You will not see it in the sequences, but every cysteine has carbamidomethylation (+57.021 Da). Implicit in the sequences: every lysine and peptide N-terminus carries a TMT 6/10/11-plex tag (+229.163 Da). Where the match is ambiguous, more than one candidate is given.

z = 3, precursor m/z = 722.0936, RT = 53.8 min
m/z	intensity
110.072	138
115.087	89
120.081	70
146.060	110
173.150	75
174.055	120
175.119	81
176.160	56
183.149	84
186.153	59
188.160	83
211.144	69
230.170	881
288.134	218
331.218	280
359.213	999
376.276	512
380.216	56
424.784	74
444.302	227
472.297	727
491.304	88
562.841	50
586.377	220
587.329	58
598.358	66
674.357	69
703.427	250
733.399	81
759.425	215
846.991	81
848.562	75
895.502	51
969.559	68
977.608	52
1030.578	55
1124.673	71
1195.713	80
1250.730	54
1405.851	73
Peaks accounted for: 376.276 y(1) +K | 491.304 y(2) +D | 848.562 y(3) +K | 424.784 y(3)++ | 977.608 y(4) +E | 1124.673 y(5) +F | 562.841 y(5)++ | 1195.713 y(6) +A | 598.358 y(6)++ | 1405.851 y(8) +PL | 703.427 y(8)++ | 846.991 y(10)++ +PW(kyn) | 359.213 b(1) +E | 472.297 b(2) +L | 759.425 b(4) +PW(kyn) | 969.559 b(6) +PL | 331.218 a(1) | 444.302 a(2) | 183.149 internal LP-CO | 211.144 internal LP | 288.134 internal PW(kyn) | 120.081 imm(F) | 230.170 cleaved tag
Proposed peptide: ELPW(kyn)PLAFEKDK
Conf.: 90%
Could also be: n/a
Molecular formula: C94[13C]12H165N18[15N]3O26
Monoisotopic mass: 2163.2548 Da
Mass error: +1.9 ppm
Bond coverage: 9 of 11
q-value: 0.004
Order not fixed by the main ion series: P3-W4, P5-L6

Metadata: Species: Mus musculus. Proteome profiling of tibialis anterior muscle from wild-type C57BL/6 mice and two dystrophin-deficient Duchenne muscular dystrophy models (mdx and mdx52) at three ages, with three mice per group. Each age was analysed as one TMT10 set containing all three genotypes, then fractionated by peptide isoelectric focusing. Sample conditions: strain: C57BL/6 background; material: tibialis anterior muscle; health: mixed: healthy and Duchenne muscular dystrophy models; time: 16 weeks of age; multiplexed genotypes: wild type, mdx, mdx52 (3 mice each); fraction: IEF fraction 63. Digestion protease: trypsin. Acquisition details: instrument Q Exactive, fragmentation HCD.